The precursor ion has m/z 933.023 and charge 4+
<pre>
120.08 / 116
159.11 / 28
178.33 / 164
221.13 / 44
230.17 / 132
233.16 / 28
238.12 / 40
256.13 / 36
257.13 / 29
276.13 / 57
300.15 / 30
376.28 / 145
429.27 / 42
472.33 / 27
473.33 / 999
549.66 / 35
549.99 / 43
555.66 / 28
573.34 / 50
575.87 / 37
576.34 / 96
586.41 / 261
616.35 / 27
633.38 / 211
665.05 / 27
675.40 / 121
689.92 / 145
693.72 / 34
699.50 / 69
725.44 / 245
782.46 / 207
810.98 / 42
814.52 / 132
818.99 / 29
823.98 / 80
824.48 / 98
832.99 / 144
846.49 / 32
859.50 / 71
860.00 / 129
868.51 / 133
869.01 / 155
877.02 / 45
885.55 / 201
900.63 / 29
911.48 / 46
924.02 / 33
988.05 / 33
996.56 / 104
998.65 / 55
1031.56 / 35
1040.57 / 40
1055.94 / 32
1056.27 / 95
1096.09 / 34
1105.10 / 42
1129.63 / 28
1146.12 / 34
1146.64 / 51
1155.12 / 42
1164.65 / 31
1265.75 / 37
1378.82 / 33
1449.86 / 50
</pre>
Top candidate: (tmt)-K(tmt)VLTYSDLANTAQQSETFQFLADILPK(tmt) (99%)
PTMs: a TMT 6/10/11-plex tag on the N-terminus, a TMT 6/10/11-plex tag on K1 and a TMT 6/10/11-plex tag on K27; Formula: C162[13C]12H277N36[15N]3O50; Intensity explained: 72%; Cleavages seen: 16 of 26; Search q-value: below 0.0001; Species: Homo sapiens; Order not fixed by the main ion series: K1-T4, Y5-S6, S15-T17, F18-F20, L21-A22
Ion assignments: Imm-F (120.08) | intact tag (230.17) | internal QQ (257.13) | internal FQ (276.13) | internal DLA (300.15) | y1 (376.28) | y2 (473.33) | b6++ (575.87) | y3 (586.41) | b7++ (633.38) | b8++ (689.92) | y4 (699.50) | b9++ (725.44) | b10++ (782.46) | y5 (814.52) | b11-H2O++ (823.98) | b11-NH3++ (824.48) | b11++ (832.99) | b12-H2O++ (859.50) | b12-NH3++ (860.00) | b12++ (868.51) | b12++ iso1 (869.01) | b4 (900.63) | b13-NH3++ (924.02) | b14-NH3++ (988.05) | b14++ (996.56) | y7 (998.65) | b15-NH3++ (1031.56) | b16-NH3++ (1096.09) | b17-H2O++ (1146.12) | b17++ (1155.12) | b7 (1265.75) | b8 (1378.82) | b9 (1449.86)

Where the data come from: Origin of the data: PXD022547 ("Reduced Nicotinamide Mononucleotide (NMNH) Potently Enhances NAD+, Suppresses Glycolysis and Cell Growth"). The sample was sourced from Homo sapiens. Sample conditions: material: cultured cells. Cleaved with trypsin. The peptide ions were fragmented by HCD; the mass spectrometer was Orbitrap Fusion Lumos.